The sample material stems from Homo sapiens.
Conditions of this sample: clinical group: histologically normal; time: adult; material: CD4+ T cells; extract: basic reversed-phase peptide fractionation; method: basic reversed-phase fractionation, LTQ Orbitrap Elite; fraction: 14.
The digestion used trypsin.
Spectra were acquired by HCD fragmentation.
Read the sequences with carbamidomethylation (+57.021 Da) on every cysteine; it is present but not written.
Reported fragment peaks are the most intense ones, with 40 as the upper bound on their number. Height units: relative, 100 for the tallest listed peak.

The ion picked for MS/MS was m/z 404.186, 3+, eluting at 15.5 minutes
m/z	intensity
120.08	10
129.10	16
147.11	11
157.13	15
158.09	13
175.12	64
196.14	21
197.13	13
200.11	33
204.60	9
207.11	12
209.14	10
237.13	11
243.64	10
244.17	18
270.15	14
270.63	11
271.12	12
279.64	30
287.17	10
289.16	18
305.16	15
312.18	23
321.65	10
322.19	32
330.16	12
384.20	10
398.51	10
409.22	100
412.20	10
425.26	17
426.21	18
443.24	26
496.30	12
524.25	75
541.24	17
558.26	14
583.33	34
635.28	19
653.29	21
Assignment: [Carbamyl]-RKDDEDSFR
Chance of being right: 0.99
Modified residues: carbamylation on the N-terminus | Calculated monoisotopic mass: 1209.5374 Da | Share of listed intensity explained: 62% | Bonds covered: 7 of 8 | From protein: 5'-3' exoribonuclease 2 (XRN2, Q9H0D6) | Organism: Homo sapiens | Observed mass: 1209.536 Da
Peaks accounted for: 175.12 [y1], 322.19 [y2], 409.22 [y3], 524.25 [y4], 653.29 [y5], 200.11 [b1], 443.24 [b3], 558.26 [b4], 279.64 [b4^2+], 158.09 [y1-NH3], 305.16 [y2-NH3], 635.28 [y5-H2O], 426.21 [b3-NH3], 541.24 [b4-NH3], 270.63 [b4-H2O^2+], 271.12 [b4-NH3^2+], 398.51 [precursor-NH3^3+], 120.08 [imm. F]